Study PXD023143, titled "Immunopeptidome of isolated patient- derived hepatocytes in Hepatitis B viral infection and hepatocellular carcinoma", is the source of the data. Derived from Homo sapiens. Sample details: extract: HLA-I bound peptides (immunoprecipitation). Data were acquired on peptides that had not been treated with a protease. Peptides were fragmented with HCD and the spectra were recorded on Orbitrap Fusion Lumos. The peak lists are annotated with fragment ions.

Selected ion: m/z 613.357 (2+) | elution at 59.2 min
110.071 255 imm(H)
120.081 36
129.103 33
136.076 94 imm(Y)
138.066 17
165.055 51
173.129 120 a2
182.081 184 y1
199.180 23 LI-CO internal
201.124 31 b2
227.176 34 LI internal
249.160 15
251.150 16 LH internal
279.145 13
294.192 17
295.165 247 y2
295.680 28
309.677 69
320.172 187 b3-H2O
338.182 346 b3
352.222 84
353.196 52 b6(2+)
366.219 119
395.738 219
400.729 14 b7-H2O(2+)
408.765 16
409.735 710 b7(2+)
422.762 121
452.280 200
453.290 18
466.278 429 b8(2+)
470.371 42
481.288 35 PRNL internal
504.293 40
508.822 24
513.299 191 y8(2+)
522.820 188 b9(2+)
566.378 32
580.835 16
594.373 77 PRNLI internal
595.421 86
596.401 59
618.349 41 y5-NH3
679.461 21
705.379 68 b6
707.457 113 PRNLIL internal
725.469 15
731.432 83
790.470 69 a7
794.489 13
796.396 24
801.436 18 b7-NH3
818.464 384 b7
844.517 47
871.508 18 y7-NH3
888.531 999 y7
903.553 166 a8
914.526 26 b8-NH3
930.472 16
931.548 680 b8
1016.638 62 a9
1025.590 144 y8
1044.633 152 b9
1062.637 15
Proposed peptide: SLHPRNLILY
How sure: near certain
Elemental formula: C57H92N16O14
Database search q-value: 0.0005
Protein: Fibrinogen gamma chain (FGG, P02679)
Position in protein: 4-13
Order taken from the database: S1-L2, P4-N6